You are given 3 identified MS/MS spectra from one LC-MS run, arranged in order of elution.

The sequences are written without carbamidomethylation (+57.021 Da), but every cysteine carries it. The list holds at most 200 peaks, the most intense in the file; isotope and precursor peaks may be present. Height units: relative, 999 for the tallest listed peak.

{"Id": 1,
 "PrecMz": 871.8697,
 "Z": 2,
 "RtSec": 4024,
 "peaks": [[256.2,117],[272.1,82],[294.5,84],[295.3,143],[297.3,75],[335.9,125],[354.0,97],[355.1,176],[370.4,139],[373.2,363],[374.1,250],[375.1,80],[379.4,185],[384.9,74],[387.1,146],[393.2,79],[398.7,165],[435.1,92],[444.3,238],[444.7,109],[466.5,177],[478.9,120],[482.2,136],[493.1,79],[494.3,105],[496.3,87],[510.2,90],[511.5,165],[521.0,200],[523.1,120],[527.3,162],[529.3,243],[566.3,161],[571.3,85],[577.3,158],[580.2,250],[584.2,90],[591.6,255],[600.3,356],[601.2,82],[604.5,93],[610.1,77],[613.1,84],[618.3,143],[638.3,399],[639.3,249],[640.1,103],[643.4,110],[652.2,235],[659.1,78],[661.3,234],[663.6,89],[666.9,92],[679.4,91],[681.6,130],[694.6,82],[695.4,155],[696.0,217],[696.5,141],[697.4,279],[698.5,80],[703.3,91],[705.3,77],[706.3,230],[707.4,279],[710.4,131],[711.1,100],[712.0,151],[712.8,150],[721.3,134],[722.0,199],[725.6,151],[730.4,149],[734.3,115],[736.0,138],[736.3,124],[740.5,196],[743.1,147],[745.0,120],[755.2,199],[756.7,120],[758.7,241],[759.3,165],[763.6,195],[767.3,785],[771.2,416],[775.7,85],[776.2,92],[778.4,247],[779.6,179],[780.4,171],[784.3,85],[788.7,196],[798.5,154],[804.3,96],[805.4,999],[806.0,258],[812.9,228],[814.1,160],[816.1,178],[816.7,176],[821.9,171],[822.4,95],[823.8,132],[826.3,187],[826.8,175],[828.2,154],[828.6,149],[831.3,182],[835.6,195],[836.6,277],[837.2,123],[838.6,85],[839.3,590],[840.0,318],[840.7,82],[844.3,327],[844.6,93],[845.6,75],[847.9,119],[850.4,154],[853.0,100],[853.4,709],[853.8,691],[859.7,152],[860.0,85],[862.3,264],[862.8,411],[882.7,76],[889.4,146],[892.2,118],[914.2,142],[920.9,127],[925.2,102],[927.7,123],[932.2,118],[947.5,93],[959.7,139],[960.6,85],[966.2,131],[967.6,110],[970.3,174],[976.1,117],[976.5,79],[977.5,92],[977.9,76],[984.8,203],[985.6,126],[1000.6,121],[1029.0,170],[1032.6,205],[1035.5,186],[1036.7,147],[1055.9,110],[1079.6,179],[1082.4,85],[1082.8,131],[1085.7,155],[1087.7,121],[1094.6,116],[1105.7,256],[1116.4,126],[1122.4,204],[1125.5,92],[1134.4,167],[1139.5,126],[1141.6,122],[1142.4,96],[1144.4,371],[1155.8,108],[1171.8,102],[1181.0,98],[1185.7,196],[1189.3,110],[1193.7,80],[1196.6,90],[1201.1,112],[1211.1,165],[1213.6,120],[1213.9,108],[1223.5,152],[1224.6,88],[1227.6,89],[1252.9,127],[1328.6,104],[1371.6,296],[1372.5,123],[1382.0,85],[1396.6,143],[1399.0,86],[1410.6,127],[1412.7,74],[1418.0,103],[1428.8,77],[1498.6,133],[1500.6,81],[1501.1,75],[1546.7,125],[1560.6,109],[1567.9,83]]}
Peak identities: y5 638.3, y6 +E 767.3, y9 +DSI 1082.4, y11 +CE 1371.6, y12 +E 1500.6, b5 661.3, b6 +D 776.2, b8 +SI 976.5, y3-NH3 373.2, y10-H2O 1193.7, p-H2O++ 862.8, y11 M+1 1372.5
Possible identities: {"LEECEDSIEFTNEK": 0.90}

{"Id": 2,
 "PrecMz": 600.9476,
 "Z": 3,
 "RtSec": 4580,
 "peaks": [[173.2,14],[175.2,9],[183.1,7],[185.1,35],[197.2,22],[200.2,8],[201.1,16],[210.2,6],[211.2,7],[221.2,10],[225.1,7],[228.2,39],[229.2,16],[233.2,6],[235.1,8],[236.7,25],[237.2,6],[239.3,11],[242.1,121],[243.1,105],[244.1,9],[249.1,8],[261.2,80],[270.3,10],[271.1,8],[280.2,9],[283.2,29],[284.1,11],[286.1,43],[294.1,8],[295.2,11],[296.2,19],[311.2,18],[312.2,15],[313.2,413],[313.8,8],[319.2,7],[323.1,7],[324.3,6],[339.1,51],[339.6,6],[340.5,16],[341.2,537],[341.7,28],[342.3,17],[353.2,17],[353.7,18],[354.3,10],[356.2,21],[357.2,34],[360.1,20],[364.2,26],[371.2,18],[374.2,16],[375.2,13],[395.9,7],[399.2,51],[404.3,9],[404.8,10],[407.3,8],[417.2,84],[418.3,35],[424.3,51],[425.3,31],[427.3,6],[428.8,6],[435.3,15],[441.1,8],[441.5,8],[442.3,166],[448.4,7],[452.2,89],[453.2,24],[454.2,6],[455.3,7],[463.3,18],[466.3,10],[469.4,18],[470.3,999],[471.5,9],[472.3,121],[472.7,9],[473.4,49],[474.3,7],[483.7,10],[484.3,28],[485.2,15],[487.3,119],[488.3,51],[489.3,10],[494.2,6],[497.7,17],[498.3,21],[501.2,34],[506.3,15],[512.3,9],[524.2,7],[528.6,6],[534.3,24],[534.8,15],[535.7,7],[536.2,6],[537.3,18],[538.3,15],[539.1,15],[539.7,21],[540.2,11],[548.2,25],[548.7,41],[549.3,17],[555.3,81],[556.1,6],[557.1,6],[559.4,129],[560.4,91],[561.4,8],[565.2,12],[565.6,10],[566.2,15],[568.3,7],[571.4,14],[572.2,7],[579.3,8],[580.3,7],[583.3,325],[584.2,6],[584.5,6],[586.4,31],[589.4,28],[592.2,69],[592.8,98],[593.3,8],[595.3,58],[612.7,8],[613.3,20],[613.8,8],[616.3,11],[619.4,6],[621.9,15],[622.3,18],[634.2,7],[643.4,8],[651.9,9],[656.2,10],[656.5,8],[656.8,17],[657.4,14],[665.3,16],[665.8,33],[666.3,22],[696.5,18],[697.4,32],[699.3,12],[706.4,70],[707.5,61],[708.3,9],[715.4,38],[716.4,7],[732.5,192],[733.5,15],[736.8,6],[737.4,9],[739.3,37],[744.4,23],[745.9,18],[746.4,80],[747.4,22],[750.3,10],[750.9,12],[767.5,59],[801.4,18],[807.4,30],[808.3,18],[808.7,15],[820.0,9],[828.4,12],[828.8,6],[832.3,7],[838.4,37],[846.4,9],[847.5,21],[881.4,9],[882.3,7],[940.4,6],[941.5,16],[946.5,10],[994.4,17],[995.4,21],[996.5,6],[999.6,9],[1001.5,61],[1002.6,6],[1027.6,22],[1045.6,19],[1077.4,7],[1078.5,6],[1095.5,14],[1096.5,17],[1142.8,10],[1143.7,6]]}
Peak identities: y4 472.3, y5 +S 559.4, y6 +F 706.4, y7 +T 807.4, y3-H2O 357.2, a2 283.2, y8-H2O++ or y8-NH3++ 452.2, y7 M+1 808.3
Possible identities: {"YFCGHTDITFSPTVR": 0.90}

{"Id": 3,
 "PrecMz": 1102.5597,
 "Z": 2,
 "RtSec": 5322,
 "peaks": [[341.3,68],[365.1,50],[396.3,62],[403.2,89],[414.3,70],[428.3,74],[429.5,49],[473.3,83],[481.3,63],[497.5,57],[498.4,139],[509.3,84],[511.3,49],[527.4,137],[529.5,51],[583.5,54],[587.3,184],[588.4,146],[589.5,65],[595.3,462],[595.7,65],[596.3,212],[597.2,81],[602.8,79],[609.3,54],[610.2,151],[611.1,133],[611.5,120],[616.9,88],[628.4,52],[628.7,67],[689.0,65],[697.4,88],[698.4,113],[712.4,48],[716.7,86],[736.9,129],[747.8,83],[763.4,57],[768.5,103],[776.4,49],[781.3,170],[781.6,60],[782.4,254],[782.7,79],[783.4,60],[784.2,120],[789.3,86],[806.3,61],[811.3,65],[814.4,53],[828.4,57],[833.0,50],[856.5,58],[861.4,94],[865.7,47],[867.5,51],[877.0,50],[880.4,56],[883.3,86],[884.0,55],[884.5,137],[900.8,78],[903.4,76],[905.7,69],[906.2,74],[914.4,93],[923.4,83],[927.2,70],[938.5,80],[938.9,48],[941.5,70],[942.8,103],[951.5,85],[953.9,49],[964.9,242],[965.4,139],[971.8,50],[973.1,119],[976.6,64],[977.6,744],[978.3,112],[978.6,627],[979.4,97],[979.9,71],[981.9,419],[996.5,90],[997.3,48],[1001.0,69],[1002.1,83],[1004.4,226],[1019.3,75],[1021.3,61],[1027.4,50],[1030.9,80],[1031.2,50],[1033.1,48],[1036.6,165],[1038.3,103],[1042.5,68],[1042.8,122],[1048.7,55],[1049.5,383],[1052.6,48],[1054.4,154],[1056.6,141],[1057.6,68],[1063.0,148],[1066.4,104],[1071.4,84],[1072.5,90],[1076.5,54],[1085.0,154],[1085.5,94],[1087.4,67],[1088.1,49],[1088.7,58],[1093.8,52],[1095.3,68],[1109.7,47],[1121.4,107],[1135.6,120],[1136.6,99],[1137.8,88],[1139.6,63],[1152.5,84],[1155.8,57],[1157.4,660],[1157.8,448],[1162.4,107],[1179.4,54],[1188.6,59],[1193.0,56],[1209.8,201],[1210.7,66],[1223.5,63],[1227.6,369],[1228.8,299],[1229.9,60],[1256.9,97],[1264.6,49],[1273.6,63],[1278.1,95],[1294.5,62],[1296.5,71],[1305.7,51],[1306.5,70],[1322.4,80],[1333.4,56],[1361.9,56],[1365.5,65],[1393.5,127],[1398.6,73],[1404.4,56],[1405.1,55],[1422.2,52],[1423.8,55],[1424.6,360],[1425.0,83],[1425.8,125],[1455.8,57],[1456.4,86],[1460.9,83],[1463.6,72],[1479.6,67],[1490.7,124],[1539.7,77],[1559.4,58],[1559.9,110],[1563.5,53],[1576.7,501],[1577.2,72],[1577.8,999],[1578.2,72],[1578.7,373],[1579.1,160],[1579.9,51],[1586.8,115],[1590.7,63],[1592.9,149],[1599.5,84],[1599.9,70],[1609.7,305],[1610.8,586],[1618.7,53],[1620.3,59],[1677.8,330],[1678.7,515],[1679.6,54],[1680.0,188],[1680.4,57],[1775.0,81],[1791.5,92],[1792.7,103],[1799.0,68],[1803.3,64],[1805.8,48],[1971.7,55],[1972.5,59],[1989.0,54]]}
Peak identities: y4 498.4, y5 +P 595.3, y6 +W 781.3, y7 +V 880.4, y8 +P 977.6, y9 +A 1048.7, y10 +S 1135.6, y13 +SEQ 1479.6, y14 +P 1576.7, y15 +T 1677.8, b5 414.3, b6 +L 527.4, b7 +T 628.4, b10 +PSE 941.5, b13 +QSA 1227.6, b15 +PV 1423.8, b16 +W 1609.7, y4-NH3 481.3, y6-H2O 763.4, b5-H2O 396.3, b6-H2O 509.3, b7-H2O 610.2, b10-H2O 923.4, b11-NH3 1052.6, b12-NH3 1139.6, b16-NH3 1592.9, a8 697.4, y10 M+1 1136.6, b13 M+1 1228.8
Possible identities: {"VSGAVLTPSEQSAPVWPTYSK": 0.90}

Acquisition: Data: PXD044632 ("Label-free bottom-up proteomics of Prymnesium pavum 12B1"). The sample derives from Prymnesium parvum. The sample: strain: 12B1; material: lyophilized cell pellet; extract: tryptic peptides (urea/SDS lysate). Protein cleavage by trypsin. The fragmentation method was CID, and the measurements were made on Orbitrap Fusion. Fragment masses are of low resolution, good to about 0.5 m/z.